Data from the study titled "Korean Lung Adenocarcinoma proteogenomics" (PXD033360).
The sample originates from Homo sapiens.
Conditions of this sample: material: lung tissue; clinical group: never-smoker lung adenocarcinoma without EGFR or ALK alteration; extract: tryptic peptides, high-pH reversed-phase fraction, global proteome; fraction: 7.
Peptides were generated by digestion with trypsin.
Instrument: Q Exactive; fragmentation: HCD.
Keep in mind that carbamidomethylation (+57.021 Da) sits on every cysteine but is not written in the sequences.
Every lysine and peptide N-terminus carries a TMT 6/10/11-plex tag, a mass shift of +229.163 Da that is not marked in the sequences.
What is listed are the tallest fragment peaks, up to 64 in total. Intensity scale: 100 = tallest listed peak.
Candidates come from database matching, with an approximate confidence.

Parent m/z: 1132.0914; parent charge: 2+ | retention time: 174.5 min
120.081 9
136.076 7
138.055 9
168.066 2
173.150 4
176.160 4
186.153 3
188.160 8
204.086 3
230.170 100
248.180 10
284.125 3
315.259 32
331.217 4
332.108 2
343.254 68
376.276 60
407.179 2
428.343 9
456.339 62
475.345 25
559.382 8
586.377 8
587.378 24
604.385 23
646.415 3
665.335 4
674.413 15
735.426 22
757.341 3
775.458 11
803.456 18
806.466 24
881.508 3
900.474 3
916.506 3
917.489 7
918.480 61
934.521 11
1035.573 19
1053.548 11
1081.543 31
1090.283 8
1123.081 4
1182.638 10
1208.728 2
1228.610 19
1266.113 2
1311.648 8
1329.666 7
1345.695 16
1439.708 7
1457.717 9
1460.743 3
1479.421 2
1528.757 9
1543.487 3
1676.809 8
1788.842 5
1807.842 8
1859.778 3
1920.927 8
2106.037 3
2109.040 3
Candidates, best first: {"LLMSEDYFTQAMEVK": "confident, 99%"}
Modified residues: only the fixed ones | Molecular formula: C96[13C]8H165N19[15N]2O30S2 | Calculated mass: 2262.1682 Da | Matched intensity: 90% | Cleavages seen: 14 of 14 | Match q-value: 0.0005 | From protein: Leucine-rich PPR motif-containing protein, mitochondrial (LRPPRC, P42704) | Organism: Homo sapiens
Fragment assignments:
ion	m/z
immonium F	120.081
immonium Y	136.076
intact tag	230.170
a1	315.259
int SED	332.108
b1	343.254
y1	376.276
a2	428.343
b2	456.339
y2	475.345
a3	559.382
y3-18	586.377
b3	587.378
y3	604.385
a4	646.415
b4	674.413
y4	735.426
a5	775.458
b5	803.456
y5	806.466
b6-18	900.474
y6-18	916.506
y6-17	917.489
b6	918.480
y6	934.521
y7	1035.573
a7	1053.548
b7	1081.543
parent-18^2	1123.081
y8	1182.638
b8	1228.610
b9-18	1311.648
b9	1329.666
y9	1345.695
b10-18	1439.708
b10	1457.717
y10	1460.743
b11	1528.757
y12	1676.809
b13	1788.842
y13	1807.842
y14	1920.927